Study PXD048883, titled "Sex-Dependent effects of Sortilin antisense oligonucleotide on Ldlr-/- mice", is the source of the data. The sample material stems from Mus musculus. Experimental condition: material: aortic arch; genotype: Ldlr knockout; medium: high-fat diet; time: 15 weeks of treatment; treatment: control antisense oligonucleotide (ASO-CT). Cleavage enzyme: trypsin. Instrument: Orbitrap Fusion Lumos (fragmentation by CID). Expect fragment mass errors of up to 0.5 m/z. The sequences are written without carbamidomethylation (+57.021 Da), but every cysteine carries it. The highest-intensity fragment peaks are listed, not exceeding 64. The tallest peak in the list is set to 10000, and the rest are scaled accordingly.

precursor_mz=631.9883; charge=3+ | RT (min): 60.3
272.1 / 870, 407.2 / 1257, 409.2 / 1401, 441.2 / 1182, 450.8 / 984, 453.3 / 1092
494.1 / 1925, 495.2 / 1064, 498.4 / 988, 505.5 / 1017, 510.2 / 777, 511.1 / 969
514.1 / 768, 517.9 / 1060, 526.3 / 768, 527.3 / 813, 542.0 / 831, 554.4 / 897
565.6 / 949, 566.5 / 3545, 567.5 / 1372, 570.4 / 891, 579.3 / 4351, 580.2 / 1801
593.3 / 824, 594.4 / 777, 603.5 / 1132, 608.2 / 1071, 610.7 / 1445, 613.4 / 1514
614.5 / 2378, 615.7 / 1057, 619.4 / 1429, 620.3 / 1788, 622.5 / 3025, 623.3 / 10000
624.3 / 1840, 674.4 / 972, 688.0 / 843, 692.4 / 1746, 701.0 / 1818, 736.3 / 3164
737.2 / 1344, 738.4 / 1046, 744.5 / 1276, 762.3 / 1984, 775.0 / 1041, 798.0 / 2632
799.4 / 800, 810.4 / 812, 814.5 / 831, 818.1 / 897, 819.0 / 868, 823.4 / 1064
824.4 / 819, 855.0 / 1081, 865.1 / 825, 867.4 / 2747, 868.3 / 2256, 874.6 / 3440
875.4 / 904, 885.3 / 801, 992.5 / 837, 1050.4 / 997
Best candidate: AGKPVICATQ[Deamidated]MLESM[Oxidation]IK
Probability correct: 70%
Alternative assignments: something unlisted - 30%
Ions assigned:
272.1 / 870 = unknown, 407.2 / 1257 = y3, 409.2 / 1401 = unknown, 441.2 / 1182 = unknown, 450.8 / 984 = unknown, 453.3 / 1092 = b5
494.1 / 1925 = y4, 495.2 / 1064 = unknown, 498.4 / 988 = unknown, 505.5 / 1017 = unknown, 510.2 / 777 = unknown, 511.1 / 969 = unknown
514.1 / 768 = b10++, 517.9 / 1060 = unknown, 526.3 / 768 = unknown, 527.3 / 813 = unknown, 542.0 / 831 = unknown, 554.4 / 897 = unknown
565.6 / 949 = unknown, 566.5 / 3545 = b6, 567.5 / 1372 = b6 isotope, 570.4 / 891 = unknown, 579.3 / 4351 = unknown, 580.2 / 1801 = unknown
593.3 / 824 = unknown, 594.4 / 777 = unknown, 603.5 / 1132 = unknown, 608.2 / 1071 = unknown, 610.7 / 1445 = unknown, 613.4 / 1514 = unknown
614.5 / 2378 = unknown, 615.7 / 1057 = unknown, 619.4 / 1429 = unknown, 620.3 / 1788 = unknown, 622.5 / 3025 = unknown, 623.3 / 10000 = y5
624.3 / 1840 = y5 isotope, 674.4 / 972 = unknown, 688.0 / 843 = unknown, 692.4 / 1746 = unknown, 701.0 / 1818 = b13++, 736.3 / 3164 = y6
737.2 / 1344 = y6 isotope, 738.4 / 1046 = unknown, 744.5 / 1276 = b14++, 762.3 / 1984 = unknown, 775.0 / 1041 = unknown, 798.0 / 2632 = unknown
799.4 / 800 = unknown, 810.4 / 812 = unknown, 814.5 / 831 = unknown, 818.1 / 897 = b15++, 819.0 / 868 = unknown, 823.4 / 1064 = unknown
824.4 / 819 = unknown, 855.0 / 1081 = unknown, 865.1 / 825 = unknown, 867.4 / 2747 = y7, 868.3 / 2256 = unknown, 874.6 / 3440 = b16++
875.4 / 904 = unknown, 885.3 / 801 = unknown, 992.5 / 837 = unknown, 1050.4 / 997 = unknown